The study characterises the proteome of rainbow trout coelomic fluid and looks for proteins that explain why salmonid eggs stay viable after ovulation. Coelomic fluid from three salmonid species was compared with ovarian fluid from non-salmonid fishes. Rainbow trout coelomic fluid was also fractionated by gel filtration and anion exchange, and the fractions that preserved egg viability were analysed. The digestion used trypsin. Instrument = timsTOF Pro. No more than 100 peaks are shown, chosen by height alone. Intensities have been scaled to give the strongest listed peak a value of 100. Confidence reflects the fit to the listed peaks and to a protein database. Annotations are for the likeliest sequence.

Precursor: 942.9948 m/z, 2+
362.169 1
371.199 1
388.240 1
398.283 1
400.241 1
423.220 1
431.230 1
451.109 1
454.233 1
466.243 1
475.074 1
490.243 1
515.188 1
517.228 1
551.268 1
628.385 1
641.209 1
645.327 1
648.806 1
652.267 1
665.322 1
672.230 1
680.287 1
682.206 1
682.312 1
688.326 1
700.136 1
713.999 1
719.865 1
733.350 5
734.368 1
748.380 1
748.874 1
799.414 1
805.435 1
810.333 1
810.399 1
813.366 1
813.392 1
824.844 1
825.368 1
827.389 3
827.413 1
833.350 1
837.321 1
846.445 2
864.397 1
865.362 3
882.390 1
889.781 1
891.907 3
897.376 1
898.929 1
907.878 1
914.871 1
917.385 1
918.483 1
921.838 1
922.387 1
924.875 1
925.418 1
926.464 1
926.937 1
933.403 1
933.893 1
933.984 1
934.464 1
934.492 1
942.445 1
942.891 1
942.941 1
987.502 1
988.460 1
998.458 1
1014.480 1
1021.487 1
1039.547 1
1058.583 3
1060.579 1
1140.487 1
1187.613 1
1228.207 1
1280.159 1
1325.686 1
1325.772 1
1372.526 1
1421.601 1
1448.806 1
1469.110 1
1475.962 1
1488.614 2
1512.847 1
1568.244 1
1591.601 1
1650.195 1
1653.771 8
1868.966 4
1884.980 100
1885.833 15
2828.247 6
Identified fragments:
  733.350 y6
  846.445 y7
  1058.583 y9
  1187.613 y10
  719.865 y12++
  748.380 y13++
  827.389 b7
  1039.547 b9
  371.199 y3-NH3
  933.984 precursor-H2O++
  934.464 precursor-NH3++
  1884.980 precursor
  934.492 precursor-H2O++ iso1
Sequence: LYLGNHEIVLSEENVR
ID confidence: very likely
Modified residues: none | Calculated monoisotopic mass: 1883.9741 Da | Precursor error: +0.5 ppm | Share of listed intensity explained: 53% | Bond coverage: 6 of 15 | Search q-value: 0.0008 | Measured neutral mass: 1883.975 Da | Order taken from the database: L1-L3, N5-H6, I8-V9, S11-R16